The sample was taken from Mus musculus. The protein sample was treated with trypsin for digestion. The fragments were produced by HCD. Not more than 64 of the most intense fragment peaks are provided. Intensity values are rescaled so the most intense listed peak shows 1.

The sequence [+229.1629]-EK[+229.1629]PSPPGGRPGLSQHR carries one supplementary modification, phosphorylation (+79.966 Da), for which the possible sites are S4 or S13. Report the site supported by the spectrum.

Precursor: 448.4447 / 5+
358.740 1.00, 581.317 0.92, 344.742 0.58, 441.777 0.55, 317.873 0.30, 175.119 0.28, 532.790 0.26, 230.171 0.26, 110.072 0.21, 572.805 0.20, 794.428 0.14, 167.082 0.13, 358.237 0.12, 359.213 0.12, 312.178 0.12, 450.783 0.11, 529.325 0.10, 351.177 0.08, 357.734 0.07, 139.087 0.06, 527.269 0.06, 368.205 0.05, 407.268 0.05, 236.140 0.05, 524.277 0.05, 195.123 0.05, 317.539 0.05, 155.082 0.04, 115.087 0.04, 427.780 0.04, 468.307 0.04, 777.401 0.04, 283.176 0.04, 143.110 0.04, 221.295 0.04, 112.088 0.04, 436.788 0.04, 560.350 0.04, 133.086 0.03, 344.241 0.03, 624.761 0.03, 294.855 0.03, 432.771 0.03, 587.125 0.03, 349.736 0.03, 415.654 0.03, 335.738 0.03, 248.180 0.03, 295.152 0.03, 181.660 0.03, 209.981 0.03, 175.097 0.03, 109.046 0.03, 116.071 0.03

Judged by y10++ at 532.790, y11++ at 581.317 and y7 at 794.428, the fit is to S4 and not to S13. It sits on S4: [+229.1629]-EK[+229.1629]PS[+79.9663]PPGGRPGLSQHR.

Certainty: high
Assigned peaks: y1 (175.12), y2 (312.18), y4 (527.27), y7 (794.43), y10++ (532.79), y11++ (581.32), b1 (359.21), b2++ (358.74), b3++ (407.27), y2-NH3 (295.15), y7-NH3 (777.40), y10-NH3++ (524.28), y11-NH3++ (572.81), b2-H2O++ (349.74), b4-H3PO4++ (441.78), PG internal (155.08), PGGR internal (368.21), imm. H (110.07), imm. R-NH3 (112.09), tag ion (230.17)